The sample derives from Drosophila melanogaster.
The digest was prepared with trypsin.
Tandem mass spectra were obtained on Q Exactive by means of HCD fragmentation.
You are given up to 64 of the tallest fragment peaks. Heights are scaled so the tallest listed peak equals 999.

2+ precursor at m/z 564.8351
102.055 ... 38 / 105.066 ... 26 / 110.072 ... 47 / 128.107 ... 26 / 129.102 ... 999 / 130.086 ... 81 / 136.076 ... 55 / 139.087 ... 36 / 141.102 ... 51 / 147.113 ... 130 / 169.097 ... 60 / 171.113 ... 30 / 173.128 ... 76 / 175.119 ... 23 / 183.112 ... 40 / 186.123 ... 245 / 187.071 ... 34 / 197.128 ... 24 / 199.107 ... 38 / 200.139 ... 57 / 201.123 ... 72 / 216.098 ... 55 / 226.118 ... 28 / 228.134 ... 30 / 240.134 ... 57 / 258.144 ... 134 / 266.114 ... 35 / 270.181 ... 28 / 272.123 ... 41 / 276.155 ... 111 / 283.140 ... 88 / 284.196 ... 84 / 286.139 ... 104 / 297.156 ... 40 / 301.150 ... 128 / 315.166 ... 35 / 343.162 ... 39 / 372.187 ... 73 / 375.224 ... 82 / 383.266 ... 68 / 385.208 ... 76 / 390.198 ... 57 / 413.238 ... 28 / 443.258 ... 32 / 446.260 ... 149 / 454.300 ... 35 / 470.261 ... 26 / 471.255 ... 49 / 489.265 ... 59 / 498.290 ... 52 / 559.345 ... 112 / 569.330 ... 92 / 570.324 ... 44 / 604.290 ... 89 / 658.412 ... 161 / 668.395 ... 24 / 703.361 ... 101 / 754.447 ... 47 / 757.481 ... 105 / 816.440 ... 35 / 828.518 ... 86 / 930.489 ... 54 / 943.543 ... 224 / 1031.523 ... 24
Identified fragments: 147.11 is y1, 276.16 is y2, 375.22 is y3, 446.26 is y4, 559.35 is y5, 658.41 is y6, 757.48 is y7, 828.52 is y8, 943.54 is y9, 186.12 is b2, 301.15 is b3, 372.19 is b4, 471.26 is b5, 570.32 is b6, 754.45 is b8, 129.10 is y1-H2O, 130.09 is y1-NH3, 258.14 is y2-H2O, 169.10 is b2-NH3, 283.14 is b3-H2O, 443.26 is a5, 171.11 is int(AV), 187.07 is int(DA), 270.18 is int(AVV), 284.20 is int(VLA), 286.14 is int(DAV), 315.17 is int(KDA), 383.27 is int(AVVL), 385.21 is int(DAVV), 413.24 is int(LAVE), 102.06 is Imm-E
Likeliest peptide: GKDAVVLAVEK (prob. 0.99)
Mods: none | Mass error: +0.6 ppm | Bond coverage: 9 of 10 | Measured neutral mass: 1127.656 Da | Order not fixed by the main ion series: G1-K2